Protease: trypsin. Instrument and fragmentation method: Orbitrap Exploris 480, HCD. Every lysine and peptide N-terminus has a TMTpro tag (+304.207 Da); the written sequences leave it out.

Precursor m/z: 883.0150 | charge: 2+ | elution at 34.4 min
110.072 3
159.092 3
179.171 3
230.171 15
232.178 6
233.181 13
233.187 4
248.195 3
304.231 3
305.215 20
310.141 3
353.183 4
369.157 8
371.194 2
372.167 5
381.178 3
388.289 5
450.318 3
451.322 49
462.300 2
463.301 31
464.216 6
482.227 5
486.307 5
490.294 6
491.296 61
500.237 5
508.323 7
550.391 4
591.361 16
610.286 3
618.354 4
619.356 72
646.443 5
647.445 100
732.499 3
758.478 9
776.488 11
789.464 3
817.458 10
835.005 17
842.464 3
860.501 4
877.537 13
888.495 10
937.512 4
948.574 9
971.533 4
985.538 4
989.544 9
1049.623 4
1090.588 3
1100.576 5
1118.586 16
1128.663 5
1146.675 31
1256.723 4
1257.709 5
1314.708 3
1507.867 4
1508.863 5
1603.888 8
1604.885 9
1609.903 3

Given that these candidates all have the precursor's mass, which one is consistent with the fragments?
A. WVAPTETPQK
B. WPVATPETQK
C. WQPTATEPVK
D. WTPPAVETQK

Candidate C, WQPTATEPVK.

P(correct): 99%
Labelled peaks:
451.322	y1
550.391	y2
647.445	y3
776.488	y4
877.537	y5
948.574	y6
1049.623	y7
1146.675	y8
491.296	b1
619.356	b2
817.458	b4
888.495	b5
989.544	b6
1118.586	b7
1314.708	b9
758.478	y4-H2O
1128.663	y8-H2O
1256.723	y9-H2O
1257.709	y9-NH3
971.533	b6-H2O
1100.576	b7-H2O
463.301	a1
591.361	a2
789.464	a4
860.501	a5
1090.588	a7
371.194	int. PTAT
500.237	int. PTATE
159.092	immonium W
305.215	cleaved tag